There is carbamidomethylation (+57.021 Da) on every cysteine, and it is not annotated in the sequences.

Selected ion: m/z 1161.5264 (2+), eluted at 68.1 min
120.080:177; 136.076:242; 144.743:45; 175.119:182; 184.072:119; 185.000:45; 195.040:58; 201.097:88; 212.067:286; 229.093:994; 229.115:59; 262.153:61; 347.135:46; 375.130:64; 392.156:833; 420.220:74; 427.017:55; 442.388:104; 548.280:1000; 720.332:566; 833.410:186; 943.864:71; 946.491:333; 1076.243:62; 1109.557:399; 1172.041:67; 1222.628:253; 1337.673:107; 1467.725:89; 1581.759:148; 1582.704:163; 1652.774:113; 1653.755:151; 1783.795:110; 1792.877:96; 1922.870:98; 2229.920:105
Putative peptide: NNYFMADEDIYLIGDGAGTSR
Match confidence: 99%
PTMs: none; Formula: C100H148N26O36S; Monoisotopic mass: 2321.0270 Da; Precursor error: +4.8 ppm; Share of listed intensity explained: 81%; Backbone bonds with an ion: 15 of 20; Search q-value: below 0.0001; From protein: Pyridine nucleotide-disulfide oxidoreductase (FUT82_09305, A0A0B7GWH3); Position in protein: 386-406; Order not shown by the fragments: D7-E8, G14-D15, G16-A17, G18-T19
Annotation: y6 548.28, b2 229.09, b3 392.16, y8 720.33, y11 1109.56, y10 946.49, b2-NH3 212.07, y12 1222.63, immonium Y 136.08, y9 833.41, y1 175.12, immonium F 120.08, y15 1581.76, y16 1652.77, y17 1783.80, y13 1337.67, a2 201.10, y4 420.22, b3-NH3 375.13, y2 262.15

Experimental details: Peptides were generated by digestion with trypsin. Instrument of acquisition: Q Exactive.